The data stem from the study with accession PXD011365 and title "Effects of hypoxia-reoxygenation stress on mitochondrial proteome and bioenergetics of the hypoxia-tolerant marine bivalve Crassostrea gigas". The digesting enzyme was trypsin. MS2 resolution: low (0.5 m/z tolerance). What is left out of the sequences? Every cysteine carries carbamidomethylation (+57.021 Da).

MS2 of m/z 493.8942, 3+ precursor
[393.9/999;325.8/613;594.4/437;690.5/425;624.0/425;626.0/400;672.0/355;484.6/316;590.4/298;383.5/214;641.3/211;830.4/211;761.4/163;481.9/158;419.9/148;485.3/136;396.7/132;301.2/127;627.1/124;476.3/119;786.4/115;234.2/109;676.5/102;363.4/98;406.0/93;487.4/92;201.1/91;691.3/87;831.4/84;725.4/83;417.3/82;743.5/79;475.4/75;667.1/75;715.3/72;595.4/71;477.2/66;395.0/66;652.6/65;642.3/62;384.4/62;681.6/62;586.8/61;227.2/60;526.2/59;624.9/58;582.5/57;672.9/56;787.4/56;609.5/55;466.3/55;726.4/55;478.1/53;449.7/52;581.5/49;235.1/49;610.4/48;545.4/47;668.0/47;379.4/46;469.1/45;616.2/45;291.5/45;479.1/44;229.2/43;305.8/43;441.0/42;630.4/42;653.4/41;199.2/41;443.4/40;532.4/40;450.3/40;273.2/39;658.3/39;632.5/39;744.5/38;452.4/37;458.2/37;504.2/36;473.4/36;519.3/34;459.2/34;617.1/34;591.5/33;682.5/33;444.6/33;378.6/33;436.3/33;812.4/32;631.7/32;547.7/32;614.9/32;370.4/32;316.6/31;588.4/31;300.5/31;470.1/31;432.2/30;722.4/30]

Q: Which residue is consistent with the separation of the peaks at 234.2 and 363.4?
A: Gap 129.2: glutamate (E), residue mass 129.0.

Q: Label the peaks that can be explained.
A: {"y2": 234.2, "b2": 301.2, "y5^2": 325.8, "y3": 363.4, "y6^2": 383.5, "y9^3": 393.9, "b3": 487.4, "y4": 519.3, "y9^2": 590.4, "b9^2": 624.0, "y10^2": 672.0, "b5": 715.3, "b6": 830.4, "b6 13C": 831.4}

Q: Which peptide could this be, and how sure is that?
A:
  HYWLDDMRESK	firm, 99%

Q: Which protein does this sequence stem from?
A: phosphoenolpyruvate carboxykinase (GTP) (A0A8W8KGE8), residues 594 to 604; the same sequence is also encoded elsewhere (other genes: 4).

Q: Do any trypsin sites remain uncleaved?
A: The missed-cleavage count is 1, with no cut after R8.